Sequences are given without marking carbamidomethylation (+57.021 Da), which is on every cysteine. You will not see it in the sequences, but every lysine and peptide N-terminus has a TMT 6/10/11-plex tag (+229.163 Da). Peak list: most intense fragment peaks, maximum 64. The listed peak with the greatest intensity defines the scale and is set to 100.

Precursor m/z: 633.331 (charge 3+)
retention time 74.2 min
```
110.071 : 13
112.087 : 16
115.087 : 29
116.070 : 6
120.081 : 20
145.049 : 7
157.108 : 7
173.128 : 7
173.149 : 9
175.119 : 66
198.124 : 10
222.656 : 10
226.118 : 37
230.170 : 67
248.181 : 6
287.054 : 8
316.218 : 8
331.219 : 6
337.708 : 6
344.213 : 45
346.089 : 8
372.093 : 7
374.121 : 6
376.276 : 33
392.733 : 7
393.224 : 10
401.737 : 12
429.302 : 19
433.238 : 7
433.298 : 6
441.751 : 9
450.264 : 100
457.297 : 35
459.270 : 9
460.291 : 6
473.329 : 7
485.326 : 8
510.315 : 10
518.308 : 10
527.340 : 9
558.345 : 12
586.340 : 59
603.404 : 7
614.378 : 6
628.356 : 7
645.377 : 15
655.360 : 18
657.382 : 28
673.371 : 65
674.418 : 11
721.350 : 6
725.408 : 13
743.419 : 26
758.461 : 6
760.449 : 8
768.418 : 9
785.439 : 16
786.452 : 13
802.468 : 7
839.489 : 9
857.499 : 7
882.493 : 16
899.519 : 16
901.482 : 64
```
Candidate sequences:
* NLESIDPQFT[Phospho]IRR | 99%
Intensity explained: 66%; Protein: Leucine-rich repeat and calponin homology domain-containing protein 1 (LRCH1, Q9Y2L9); Taxon: Homo sapiens; Precursor neutral mass: 1896.971 Da; Residues the ladder does not order: P7-T10
Peak identities: 112.087 = imm. R-NH3; 120.081 = imm. F; 157.108 = y1-H2O+; 175.119 = y1+; 198.124 = int. PQ-CO; 222.656 = y3++; 226.118 = int. PQ; 230.170 = tag ion; 316.218 = a1+; 331.219 = y2+; 337.708 = y5-H3PO4++; 344.213 = b1+; 401.737 = y6-H3PO4++; 429.302 = a2+; 450.264 = y7-H3PO4++; 457.297 = b2+; 527.340 = y4-H3PO4+; 558.345 = a3+; 586.340 = b3+; 645.377 = a4+; 655.360 = b4-H2O+; 673.371 = b4+; 721.350 = y11++; 758.461 = a5+; 786.452 = b5+; 802.468 = y6-H3PO4+; 899.519 = y7-H3PO4+; 901.482 = b6+

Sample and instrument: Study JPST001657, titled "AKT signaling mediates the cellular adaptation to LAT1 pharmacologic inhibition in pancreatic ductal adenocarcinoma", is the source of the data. The sample was obtained from Homo sapiens. The protein sample was treated with trypsin for digestion. Instrument of acquisition: Q Exactive.